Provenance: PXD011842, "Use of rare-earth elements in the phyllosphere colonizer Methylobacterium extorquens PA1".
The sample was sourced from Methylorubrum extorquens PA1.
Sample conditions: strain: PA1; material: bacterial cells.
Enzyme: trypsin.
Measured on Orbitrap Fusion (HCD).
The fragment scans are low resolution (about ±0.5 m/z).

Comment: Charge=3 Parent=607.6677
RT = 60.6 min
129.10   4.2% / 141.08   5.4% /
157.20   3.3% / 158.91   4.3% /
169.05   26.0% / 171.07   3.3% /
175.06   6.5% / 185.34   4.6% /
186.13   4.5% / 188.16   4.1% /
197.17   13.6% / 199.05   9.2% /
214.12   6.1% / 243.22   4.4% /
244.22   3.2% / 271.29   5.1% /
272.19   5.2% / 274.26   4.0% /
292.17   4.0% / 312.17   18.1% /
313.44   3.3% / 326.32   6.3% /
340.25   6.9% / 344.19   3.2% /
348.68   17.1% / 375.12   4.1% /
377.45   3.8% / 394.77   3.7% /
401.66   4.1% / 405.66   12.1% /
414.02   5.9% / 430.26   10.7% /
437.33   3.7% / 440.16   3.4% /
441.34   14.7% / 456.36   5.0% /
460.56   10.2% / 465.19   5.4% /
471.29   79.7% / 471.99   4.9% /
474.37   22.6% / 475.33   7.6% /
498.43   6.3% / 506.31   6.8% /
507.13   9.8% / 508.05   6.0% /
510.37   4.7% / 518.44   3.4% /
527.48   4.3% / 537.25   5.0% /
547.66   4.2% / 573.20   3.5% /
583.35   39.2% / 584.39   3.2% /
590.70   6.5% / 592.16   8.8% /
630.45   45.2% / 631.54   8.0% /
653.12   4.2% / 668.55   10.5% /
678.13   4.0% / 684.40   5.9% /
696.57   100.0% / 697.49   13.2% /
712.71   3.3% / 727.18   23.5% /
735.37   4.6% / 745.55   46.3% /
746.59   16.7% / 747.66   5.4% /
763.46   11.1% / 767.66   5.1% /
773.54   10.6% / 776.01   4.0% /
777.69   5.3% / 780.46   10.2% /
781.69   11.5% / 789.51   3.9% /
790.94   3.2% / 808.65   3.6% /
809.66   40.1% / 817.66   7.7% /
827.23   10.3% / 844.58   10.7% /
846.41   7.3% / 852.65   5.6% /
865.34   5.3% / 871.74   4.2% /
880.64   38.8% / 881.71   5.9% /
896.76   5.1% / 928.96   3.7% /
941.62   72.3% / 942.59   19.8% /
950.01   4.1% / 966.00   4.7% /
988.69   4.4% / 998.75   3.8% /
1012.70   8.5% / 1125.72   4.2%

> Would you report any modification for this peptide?
None.

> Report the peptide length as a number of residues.
Residue count: 17.

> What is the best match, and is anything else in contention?
1. RAPEELIAPVDGVVAER | 99%

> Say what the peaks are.
696.57 [b6], 471.29 [y9(2+)], 941.62 [y9], 745.55 [y7], 630.45 [y6], 809.66 [b7], 583.35 [b5], 880.64 [b8], 474.37 [y4], 942.59 [y9+i], 348.68 [b6(2+)], 746.59 [y7+i], 697.49 [b6+i], 405.66 [b7(2+)], 844.58 [y8], 668.55 [a6], 507.13 [y10(2+)], 1012.70 [y10], 631.54 [y6+i], 475.33 [y4+i], 881.71 [b8+i], 456.36 [y4-H2O], 1125.72 [y11], 437.33 [b4-NH3], 157.20 [y1-H2O], 584.39 [b5+i]

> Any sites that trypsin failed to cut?
The chain stayed uncut after R1, which makes 1.